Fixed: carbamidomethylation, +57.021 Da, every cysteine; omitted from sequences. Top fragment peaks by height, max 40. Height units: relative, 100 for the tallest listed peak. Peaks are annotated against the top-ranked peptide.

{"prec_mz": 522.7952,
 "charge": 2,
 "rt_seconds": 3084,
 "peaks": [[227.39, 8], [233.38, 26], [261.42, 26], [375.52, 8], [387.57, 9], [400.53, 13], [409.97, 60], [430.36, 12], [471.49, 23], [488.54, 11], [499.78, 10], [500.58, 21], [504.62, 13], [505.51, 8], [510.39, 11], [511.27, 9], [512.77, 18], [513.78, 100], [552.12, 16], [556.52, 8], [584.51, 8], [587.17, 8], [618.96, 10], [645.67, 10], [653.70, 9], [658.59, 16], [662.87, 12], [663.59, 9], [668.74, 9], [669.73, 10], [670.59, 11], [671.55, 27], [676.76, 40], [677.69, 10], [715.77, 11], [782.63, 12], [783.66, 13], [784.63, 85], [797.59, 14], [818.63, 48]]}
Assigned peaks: 233.38 is a2, 261.42 is b2, 400.53 is y3, 471.49 is y4, 513.78 is parent-H2O++, 556.52 is b5-H2O, 584.51 is y5, 645.67 is b6, 671.55 is y6, 784.63 is y7
Best hit: FILSLASCK(+6) [high]
Monoisotopic mass: 1043.5781 Da
Intensity explained: 42%
Backbone bonds with an ion: 5 of 8
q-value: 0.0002
Protein match: RNA cytidine acetyltransferase (NAT10, Q9H0A0)
Protein positions: 187-195
Order taken from the database: F1-I2, S7-K9

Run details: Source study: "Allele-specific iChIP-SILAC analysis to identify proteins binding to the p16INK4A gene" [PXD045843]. The sample was sourced from Homo sapiens. Sample details: strain: HCT116; material: cells; treatment: anti-FLAG immunoprecipitation (iChIP of p16INK4A locus). The peptides come from proteins digested with trypsin. Fragmentation by CID; spectra measured on LTQ Orbitrap Velos. Fragment masses are of low resolution, good to about 0.5 m/z.